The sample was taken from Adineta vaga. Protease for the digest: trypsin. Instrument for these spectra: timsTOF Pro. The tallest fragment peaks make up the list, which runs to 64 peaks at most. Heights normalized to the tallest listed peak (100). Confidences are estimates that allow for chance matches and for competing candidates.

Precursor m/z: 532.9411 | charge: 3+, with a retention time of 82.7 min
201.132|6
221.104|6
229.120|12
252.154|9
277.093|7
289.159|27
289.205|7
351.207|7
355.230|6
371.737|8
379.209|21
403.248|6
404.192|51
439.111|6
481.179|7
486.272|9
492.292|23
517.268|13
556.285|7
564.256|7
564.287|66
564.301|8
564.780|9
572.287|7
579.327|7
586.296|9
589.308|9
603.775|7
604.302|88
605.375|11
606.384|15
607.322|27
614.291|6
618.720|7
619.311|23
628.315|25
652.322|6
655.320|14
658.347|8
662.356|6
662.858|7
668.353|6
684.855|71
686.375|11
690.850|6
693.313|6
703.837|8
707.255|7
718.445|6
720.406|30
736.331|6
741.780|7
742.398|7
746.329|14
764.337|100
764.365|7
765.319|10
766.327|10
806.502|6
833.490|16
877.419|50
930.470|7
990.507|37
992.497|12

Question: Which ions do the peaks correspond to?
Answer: 289.159 (y2), 404.192 (y3), 517.268 (y4), 604.302 (y5), 764.337 (y6), 877.419 (y7), 990.507 (y8), 564.287 (y9^2), 628.315 (y10^2), 684.855 (y11^2), 229.120 (b2), 607.322 (b5), 720.406 (b6), 833.490 (b7), 586.296 (y5-H2O), 746.329 (y6-H2O), 619.311 (y10-H2O^2), 589.308 (b5-H2O), 579.327 (a5), 379.209 (int. LQH), 492.292 (int. LLQH)

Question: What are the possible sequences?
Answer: DLLQHLLC[Carbamidomethyl]SIDNR - 99%

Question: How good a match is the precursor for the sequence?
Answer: The deviation from the calculated m/z of 532.9436 is -4.7 ppm.